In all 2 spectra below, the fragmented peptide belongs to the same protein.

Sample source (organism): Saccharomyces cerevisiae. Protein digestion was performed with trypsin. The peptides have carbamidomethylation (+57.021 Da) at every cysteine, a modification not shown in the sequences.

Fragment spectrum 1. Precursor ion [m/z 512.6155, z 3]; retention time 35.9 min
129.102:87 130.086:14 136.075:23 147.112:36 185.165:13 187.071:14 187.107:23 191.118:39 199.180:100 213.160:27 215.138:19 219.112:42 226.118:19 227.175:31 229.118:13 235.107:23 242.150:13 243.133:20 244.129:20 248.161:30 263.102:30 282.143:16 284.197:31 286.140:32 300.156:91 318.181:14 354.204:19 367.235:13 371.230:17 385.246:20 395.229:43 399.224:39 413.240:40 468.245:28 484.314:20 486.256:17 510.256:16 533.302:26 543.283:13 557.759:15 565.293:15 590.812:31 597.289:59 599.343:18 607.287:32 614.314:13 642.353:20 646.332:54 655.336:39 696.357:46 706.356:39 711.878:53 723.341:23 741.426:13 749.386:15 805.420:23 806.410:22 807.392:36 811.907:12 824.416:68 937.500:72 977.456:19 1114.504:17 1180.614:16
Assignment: ILEDKLQVSDFTK (confidence 99%)
Identified fragments: 147.112 = y(1) | 248.161 = y(2) | 395.229 = y(3) | 510.256 = y(4) | 597.289 = y(5) | 696.357 = y(6) | 824.416 = y(7) | 937.500 = y(8) | 533.302 = y(9)^2 | 1180.614 = y(10) | 590.812 = y(10)^2 | 655.336 = y(11)^2 | 711.878 = y(12)^2 | 227.175 = b(2) | 599.343 = b(5) | 129.102 = y(1)-18 | 130.086 = y(1)-17 | 806.410 = y(7)-18 | 807.392 = y(7)-17 | 646.332 = y(11)-18^2 | 199.180 = a(2) | 187.107 = VS internal | 215.138 = LE-28 internal | 235.107 = DF-28 internal | 242.150 = LQ internal | 243.133 = LE internal | 244.129 = DK internal | 263.102 = DF internal | 486.256 = LEDK internal

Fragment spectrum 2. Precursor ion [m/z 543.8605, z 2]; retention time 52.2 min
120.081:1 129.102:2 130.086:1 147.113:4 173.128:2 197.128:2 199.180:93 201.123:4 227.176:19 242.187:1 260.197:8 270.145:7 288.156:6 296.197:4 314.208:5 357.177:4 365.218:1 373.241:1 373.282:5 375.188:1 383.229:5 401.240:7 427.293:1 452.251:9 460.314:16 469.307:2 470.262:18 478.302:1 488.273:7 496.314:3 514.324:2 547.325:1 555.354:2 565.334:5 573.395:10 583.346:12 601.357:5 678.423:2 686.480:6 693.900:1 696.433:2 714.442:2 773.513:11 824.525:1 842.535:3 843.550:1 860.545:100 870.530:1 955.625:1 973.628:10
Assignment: LISSLISILK (confidence 99%)
Identified fragments: 147.113 = y(1) | 260.197 = y(2) | 373.282 = y(3) | 460.314 = y(4) | 573.395 = y(5) | 686.480 = y(6) | 773.513 = y(7) | 860.545 = y(8) | 973.628 = y(9) | 227.176 = b(2) | 314.208 = b(3) | 401.240 = b(4) | 514.324 = b(5) | 714.442 = b(7) | 129.102 = y(1)-18 | 130.086 = y(1)-17 | 242.187 = y(2)-18 | 842.535 = y(8)-18 | 955.625 = y(9)-18 | 296.197 = b(3)-18 | 383.229 = b(4)-18 | 496.314 = b(5)-18 | 696.433 = b(7)-18 | 199.180 = a(2) | 173.128 = IS-28 internal | 201.123 = IS internal | 270.145 = ISS-18 internal | 288.156 = ISS internal | 427.293 = LISI internal

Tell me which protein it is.
U3 small nucleolar RNA-associated protein 20 (UTP20, P35194).